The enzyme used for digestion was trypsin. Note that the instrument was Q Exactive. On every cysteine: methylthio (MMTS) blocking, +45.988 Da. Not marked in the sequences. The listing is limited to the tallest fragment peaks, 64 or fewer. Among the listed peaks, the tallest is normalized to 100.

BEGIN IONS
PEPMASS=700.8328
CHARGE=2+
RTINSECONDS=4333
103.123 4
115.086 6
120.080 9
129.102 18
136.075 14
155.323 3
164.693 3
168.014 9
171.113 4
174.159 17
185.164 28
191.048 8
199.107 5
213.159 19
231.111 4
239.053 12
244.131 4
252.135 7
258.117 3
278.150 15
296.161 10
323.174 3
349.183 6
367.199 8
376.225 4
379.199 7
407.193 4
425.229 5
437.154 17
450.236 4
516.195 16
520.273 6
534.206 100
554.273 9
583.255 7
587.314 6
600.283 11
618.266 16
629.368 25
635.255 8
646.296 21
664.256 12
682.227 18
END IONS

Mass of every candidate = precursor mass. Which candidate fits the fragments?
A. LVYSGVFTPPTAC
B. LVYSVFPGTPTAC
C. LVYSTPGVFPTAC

A, i.e. LVYSGVFTPPTAC.

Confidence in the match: 0.99
Ion assignments: 534.21: y(5)+, 185.16: a(2)+, 213.16: b(2)+, 437.15: y(4)+, 516.20: y(5)-H2O+, 278.15: internal TPP-H2O, 136.08: Y immonium, 239.05: y(2)+, 296.16: internal TPP, 168.01: y(1)+, 120.08: F immonium, 367.20: internal PPTA, 635.26: y(6)+, 520.27: b(5)+, 199.11: internal TP, 171.11: internal TP-CO, 407.19: internal VYSG, 244.13: internal SGV, 376.23: b(3)+